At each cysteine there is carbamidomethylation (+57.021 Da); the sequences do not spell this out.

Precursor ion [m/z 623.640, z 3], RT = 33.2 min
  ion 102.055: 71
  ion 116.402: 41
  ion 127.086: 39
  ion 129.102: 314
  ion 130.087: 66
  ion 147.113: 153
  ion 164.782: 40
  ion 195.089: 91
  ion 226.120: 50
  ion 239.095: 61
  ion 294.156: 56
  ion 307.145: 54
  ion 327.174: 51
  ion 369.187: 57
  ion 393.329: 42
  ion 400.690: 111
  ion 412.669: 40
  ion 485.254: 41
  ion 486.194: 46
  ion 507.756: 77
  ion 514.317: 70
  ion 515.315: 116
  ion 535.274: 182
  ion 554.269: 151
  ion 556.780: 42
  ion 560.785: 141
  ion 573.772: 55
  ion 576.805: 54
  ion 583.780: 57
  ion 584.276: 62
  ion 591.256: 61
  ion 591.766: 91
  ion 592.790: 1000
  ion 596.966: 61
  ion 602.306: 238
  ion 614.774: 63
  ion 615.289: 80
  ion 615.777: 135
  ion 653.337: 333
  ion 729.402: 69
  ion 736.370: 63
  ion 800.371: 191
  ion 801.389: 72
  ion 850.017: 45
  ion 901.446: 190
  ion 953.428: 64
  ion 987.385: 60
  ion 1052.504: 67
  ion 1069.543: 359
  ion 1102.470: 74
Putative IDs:
#1 RPDGQVM[Oxidation]PAGDTNPNKR (good)
Mods: oxidation on M7 | Chemical formula: C75H125N27O27S | Theoretical neutral mass: 1867.8959 Da | Bonds covered: 7 of 16 | Neutral mass: 1867.898 Da
Labelled peaks:
* 514.317 = y4
* 729.402 = y6
* 901.446 = y8
* 1069.543 = y10
* 535.274 = y10^2
* 369.187 = b3
* 554.269 = b5
* 653.337 = b6
* 327.174 = b6^2
* 800.371 = b7
* 400.690 = b7^2
* 1052.504 = y10-17
* 736.370 = b7-64
* 602.306 = precursor-64^3
* 226.120 = PAG internal

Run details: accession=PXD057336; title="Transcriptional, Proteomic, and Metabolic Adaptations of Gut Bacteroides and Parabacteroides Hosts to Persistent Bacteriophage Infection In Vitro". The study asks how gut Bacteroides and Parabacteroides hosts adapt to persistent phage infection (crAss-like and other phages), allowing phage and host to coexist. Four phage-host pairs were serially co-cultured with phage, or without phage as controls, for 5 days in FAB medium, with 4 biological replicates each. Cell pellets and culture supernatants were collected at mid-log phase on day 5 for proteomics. Proteins were cut into peptides with trypsin. Measured on Orbitrap Exploris 480 (HCD).